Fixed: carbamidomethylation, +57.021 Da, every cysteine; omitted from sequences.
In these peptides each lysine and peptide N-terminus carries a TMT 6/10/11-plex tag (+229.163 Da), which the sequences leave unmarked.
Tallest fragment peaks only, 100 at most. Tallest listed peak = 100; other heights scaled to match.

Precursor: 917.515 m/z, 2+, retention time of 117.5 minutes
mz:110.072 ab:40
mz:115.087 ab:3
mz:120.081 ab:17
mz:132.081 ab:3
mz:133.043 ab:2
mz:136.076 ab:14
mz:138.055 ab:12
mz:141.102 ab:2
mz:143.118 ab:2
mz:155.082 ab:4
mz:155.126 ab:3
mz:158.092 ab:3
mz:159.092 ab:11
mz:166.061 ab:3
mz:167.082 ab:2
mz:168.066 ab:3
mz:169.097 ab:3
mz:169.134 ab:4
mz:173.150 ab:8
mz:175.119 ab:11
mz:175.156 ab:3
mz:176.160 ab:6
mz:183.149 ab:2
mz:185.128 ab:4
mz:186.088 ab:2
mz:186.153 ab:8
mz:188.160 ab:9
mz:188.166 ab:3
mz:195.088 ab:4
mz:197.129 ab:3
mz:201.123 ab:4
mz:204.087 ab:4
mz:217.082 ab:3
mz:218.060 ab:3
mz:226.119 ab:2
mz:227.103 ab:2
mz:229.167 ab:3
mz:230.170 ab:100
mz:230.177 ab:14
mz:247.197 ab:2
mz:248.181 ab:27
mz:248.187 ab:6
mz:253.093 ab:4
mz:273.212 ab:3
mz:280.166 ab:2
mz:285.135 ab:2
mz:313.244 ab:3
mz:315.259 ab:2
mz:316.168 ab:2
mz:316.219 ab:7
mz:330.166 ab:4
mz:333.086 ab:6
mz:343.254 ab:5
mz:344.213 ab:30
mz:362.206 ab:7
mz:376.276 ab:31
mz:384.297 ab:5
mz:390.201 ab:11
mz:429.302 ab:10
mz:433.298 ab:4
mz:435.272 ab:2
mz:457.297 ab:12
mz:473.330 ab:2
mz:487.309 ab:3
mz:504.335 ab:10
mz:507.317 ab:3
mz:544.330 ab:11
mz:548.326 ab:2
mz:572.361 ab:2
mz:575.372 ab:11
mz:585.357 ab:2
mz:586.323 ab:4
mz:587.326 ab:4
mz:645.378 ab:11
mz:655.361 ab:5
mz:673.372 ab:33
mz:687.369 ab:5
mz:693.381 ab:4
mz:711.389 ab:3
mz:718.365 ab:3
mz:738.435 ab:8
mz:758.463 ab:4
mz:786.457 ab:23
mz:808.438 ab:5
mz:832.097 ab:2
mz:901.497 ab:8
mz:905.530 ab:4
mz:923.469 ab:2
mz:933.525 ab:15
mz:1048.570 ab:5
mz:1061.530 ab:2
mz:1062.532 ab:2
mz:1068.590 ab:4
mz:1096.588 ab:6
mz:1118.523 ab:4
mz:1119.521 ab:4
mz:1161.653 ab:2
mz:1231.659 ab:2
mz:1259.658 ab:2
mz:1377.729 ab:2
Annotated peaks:
376.276	y1
504.335	y2
575.372	y3
738.435	y4
901.497	y5
1048.570	y6
1161.653	y7
1377.729	y9
344.213	b1
457.297	b2
544.330	b3
673.372	b4
786.457	b5
933.525	b6
1096.588	b7
1259.658	b8
487.309	y2-NH3
655.361	b4-H2O
316.219	a1
429.302	a2
645.378	a4
758.463	a5
905.530	a6
1068.590	a7
1231.659	a8
330.166	internal ISE
390.201	internal ELF
120.081	F immonium
136.076	Y immonium
230.170	whole tag
What it could be:
1. NISELFYYAQK (confidence 0.99)
Chemical formula: C81[13C]8H134N16[15N]2O23
Explained intensity: 55%
Bonds covered: 10 of 10
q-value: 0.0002
Another precursor seems to contribute: CPVTVCGDVHGQFHDLMELFR, 3+, precursor 916.11. Ions: y1 175.119, y3 435.272, b3 586.323, b4 687.369, y6 808.438, y7 923.469, b8 1118.523

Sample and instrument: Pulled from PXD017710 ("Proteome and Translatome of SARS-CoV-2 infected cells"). In terms of species, the sample is from Homo sapiens. Digest: trypsin. Fragment spectra were generated by HCD and measured on Q Exactive HF.